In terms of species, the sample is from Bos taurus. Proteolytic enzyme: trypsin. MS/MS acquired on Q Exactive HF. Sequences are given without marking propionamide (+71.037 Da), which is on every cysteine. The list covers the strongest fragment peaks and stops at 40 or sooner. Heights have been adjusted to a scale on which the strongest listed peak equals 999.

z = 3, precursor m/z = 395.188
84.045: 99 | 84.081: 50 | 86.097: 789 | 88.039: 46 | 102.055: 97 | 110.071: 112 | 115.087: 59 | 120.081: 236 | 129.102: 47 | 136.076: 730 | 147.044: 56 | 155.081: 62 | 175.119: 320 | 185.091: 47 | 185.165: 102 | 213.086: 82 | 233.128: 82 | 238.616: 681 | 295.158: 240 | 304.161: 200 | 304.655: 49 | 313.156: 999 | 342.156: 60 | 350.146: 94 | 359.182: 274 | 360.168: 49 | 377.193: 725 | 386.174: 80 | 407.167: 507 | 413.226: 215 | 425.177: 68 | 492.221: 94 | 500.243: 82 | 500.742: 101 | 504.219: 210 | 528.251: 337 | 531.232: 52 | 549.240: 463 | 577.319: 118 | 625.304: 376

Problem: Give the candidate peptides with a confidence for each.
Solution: ETHGPLGDW(+15.99)R
P(correct): 90%
Not ruled out: nothing close

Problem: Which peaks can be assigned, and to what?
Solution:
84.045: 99 immonium E-H2O | 84.081: 50 none | 86.097: 789 immonium L/I | 88.039: 46 immonium D | 102.055: 97 a1 | 110.071: 112 immonium H | 115.087: 59 none | 120.081: 236 none | 129.102: 47 none | 136.076: 730 none | 147.044: 56 none | 155.081: 62 int GP | 175.119: 320 y1 | 185.091: 47 none | 185.165: 102 none | 213.086: 82 b2-H2O | 233.128: 82 none | 238.616: 681 none | 295.158: 240 none | 304.161: 200 none | 304.655: 49 none | 313.156: 999 none | 342.156: 60 none | 350.146: 94 b3-H2O | 359.182: 274 y2-H2O | 360.168: 49 y2-NH3 | 377.193: 725 y2 | 386.174: 80 none | 407.167: 507 b4-H2O | 413.226: 215 none | 425.177: 68 b4 | 492.221: 94 y3 | 500.243: 82 none | 500.742: 101 none | 504.219: 210 b5-H2O | 528.251: 337 none | 531.232: 52 y4-H2O | 549.240: 463 y4 | 577.319: 118 none | 625.304: 376 none

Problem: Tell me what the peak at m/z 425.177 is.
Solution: The m/z 425.177 peak is b4, meaning the first 4 residues (ETHG), charge 1+.

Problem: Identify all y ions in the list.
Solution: y1, y2, y3 and y4.

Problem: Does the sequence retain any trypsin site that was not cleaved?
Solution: There are none.